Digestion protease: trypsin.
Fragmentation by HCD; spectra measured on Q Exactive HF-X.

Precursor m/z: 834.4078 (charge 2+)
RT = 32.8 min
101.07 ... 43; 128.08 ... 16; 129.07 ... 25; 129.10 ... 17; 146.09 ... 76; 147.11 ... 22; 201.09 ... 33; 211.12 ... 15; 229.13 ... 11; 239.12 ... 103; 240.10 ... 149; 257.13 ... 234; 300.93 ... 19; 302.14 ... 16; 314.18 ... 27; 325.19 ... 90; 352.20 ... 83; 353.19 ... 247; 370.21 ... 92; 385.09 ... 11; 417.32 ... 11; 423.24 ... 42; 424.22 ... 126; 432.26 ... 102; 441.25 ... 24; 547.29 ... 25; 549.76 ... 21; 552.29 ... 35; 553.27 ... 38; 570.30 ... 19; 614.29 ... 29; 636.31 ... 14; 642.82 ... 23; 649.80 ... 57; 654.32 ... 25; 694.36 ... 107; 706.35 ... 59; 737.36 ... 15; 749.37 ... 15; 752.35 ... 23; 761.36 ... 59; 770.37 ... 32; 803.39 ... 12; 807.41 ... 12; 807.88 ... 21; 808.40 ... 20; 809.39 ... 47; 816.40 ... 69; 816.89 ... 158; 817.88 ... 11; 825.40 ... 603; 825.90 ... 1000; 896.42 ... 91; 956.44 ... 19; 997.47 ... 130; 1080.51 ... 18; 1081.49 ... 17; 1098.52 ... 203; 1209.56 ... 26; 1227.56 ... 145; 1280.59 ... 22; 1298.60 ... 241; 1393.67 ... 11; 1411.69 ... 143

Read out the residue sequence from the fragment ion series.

Precursor record: m/z 834.4078 | charge 2+ | neutral mass 1666.801 Da.

y series from the C-terminal end, starting value H2O + H+ (19.018):
y1 147.11: +128.09 = K
y3 432.26: +285.15 = maybe E + R, or V + W; order not shown
y4 547.29: +115.03 = D
y5 694.36: +147.07 = F
y6 809.39: +115.03 = D
y7 896.42: +87.03 = S
y8 997.47: +101.05 = T
y9 1098.52: +101.05 = T
y10 1227.56: +129.04 = E
y11 1298.60: +71.04 = A
y12 1411.69: +113.09 = L/I
What is left from the last y ion to MH+: 256.12 = possibly Q + Q

b fragments, read from the N-terminus, starting with one proton (1.007):
b2 257.13: +256.12 = possibly Q + Q
b3 370.21: +113.08 = L/I
b4 441.25: +71.04 = A
b5 570.30: +129.05 = E

Combined: (256.12 Da)LAETTSDFD(285.15 Da)K. These steps give only the mass of each gap. L = Leu or Ile.

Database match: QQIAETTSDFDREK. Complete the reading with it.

- QQ: calculated 256.117, observed 256.12
- RE: calculated 285.144, observed 285.15
Calculated mass 1666.780 Da; observed 1666.801 Da.

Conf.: 99%
Peak assignments:
* 147.11 = y1
* 432.26 = y3
* 547.29 = y4
* 694.36 = y5
* 809.39 = y6
* 896.42 = y7
* 997.47 = y8
* 1098.52 = y9
* 549.76 = y9²⁺
* 1227.56 = y10
* 614.29 = y10²⁺
* 1298.60 = y11
* 649.80 = y11²⁺
* 1411.69 = y12
* 706.35 = y12²⁺
* 257.13 = b2
* 370.21 = b3
* 441.25 = b4
* 570.30 = b5
* 761.36 = b13²⁺
* 129.10 = y1-H2O
* 1080.51 = y9-H2O
* 1081.49 = y9-NH3
* 1209.56 = y10-H2O
* 1280.59 = y11-H2O
* 1393.67 = y12-H2O
* 239.12 = b2-H2O
* 240.10 = b2-NH3
* 352.20 = b3-H2O
* 353.19 = b3-NH3
* 423.24 = b4-H2O
* 424.22 = b4-NH3
* 552.29 = b5-H2O
* 553.27 = b5-NH3
* 654.32 = b6-NH3
* 956.44 = b9-H2O
* 752.35 = b13-H2O²⁺
* 101.07 = a1
* 229.13 = a2
* 825.40 = p-H2O²⁺
* 825.90 = p-NH3²⁺
* 201.09 = internal AE
* 302.14 = internal AET
* 314.18 = internal IAE